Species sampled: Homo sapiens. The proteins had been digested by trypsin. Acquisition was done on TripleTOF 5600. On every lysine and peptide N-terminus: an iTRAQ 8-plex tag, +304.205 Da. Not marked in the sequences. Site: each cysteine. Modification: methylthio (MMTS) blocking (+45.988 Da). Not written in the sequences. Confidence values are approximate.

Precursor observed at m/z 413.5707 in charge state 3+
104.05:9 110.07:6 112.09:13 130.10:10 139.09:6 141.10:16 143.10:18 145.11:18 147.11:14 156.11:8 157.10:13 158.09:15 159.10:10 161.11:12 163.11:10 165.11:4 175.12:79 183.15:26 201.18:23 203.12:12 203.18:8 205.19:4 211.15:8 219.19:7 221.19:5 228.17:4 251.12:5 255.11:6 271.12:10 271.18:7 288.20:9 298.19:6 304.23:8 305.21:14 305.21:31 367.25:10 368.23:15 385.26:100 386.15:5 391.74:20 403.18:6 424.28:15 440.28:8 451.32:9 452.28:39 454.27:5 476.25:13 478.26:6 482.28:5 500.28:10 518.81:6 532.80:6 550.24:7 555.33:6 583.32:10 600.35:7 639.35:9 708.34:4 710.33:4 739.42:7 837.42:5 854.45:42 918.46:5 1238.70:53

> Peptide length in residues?
Number of residues: 7.

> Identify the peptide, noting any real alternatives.
FMRDPIR
Estimated confidence: near certain, 99%

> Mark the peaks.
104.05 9 imm M
110.07 6 n/a
112.09 13 imm R-NH3
130.10 10 n/a
139.09 6 n/a
141.10 16 n/a
143.10 18 n/a
145.11 18 n/a
147.11 14 n/a
156.11 8 n/a
157.10 13 n/a
158.09 15 y1-NH3
159.10 10 n/a
161.11 12 n/a
163.11 10 n/a
165.11 4 n/a
175.12 79 y1
183.15 26 n/a
201.18 23 n/a
203.12 12 n/a
203.18 8 n/a
205.19 4 n/a
211.15 8 n/a
219.19 7 n/a
221.19 5 n/a
228.17 4 n/a
251.12 5 n/a
255.11 6 n/a
271.12 10 n/a
271.18 7 y2-NH3
288.20 9 y2
298.19 6 n/a
304.23 8 n/a
305.21 14 whole tag
305.21 31 n/a
367.25 10 y3-H2O
368.23 15 y3-NH3
385.26 100 y3
386.15 5 n/a
391.74 20 n/a
403.18 6 n/a
424.28 15 a1
440.28 8 n/a
451.32 9 n/a
452.28 39 b1
454.27 5 n/a
476.25 13 b5++
478.26 6 n/a
482.28 5 y4-H2O
500.28 10 y4
518.81 6 n/a
532.80 6 b6++
550.24 7 n/a
555.33 6 a2
583.32 10 b2
600.35 7 n/a
639.35 9 y5-NH3
708.34 4 n/a
710.33 4 n/a
739.42 7 b3
837.42 5 b4-NH3
854.45 42 b4
918.46 5 n/a
1238.70 53 parent

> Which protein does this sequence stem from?
Eukaryotic initiation factor 4A-I (EIF4A1, P60842), residues 227 to 233 (shared; other genes: 1).

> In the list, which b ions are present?
b1, b2, b3, b4, b5 and b6.

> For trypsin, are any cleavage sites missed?
missed=1; after R3.

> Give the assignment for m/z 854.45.
The peak at m/z 854.45 comes from b4, that is, the first 4 residues (FMRD), charge 1+.